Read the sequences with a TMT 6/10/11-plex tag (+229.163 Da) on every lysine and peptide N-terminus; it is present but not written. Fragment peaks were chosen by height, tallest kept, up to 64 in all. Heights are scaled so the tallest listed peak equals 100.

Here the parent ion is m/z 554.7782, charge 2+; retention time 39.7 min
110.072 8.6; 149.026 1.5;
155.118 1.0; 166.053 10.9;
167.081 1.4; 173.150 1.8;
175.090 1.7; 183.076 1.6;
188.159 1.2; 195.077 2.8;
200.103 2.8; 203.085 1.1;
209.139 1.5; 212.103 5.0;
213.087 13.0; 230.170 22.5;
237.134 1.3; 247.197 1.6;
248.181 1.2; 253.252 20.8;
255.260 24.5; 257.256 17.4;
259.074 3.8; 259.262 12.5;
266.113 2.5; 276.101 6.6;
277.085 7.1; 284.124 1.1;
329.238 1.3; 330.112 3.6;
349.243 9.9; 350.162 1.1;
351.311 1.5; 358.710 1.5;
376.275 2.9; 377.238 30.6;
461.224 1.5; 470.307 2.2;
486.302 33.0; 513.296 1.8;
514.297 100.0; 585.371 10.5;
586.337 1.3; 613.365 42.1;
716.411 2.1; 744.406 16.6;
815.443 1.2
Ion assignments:
m/z 166.053: y1
m/z 377.238: b1
m/z 514.297: b2
m/z 613.365: b3
m/z 744.406: b4
m/z 815.443: b5
m/z 276.101: y2-H2O
m/z 277.085: y2-NH3
m/z 349.243: a1
m/z 486.302: a2
m/z 585.371: a3
m/z 716.411: a4
m/z 175.090: internal-MA-CO
m/z 200.103: internal-AQ
m/z 203.085: internal-MA
m/z 209.139: internal-HV-CO
m/z 237.134: internal-HV
m/z 110.072: H immonium
m/z 230.170: cleaved tag
Best hit: FHVMAQM[Oxidation] [very strong, 99%]
Modified residues: oxidation on M7
Protein: Cupin type-1 domain-containing protein (KIW84_024656, A0A9D5BCZ9)
Protein positions: 341-347
Organism: Pisum sativum
Specificity: one end was not made by the enzyme
Stretches of unproven order: none

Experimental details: The sample analysed here came from Lathyrus oleraceus subsp. oleraceus. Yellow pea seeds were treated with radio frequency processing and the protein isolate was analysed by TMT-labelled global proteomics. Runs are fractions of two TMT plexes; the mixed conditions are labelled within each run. Enzyme: trypsin. Measurements were performed with Q Exactive as the instrument.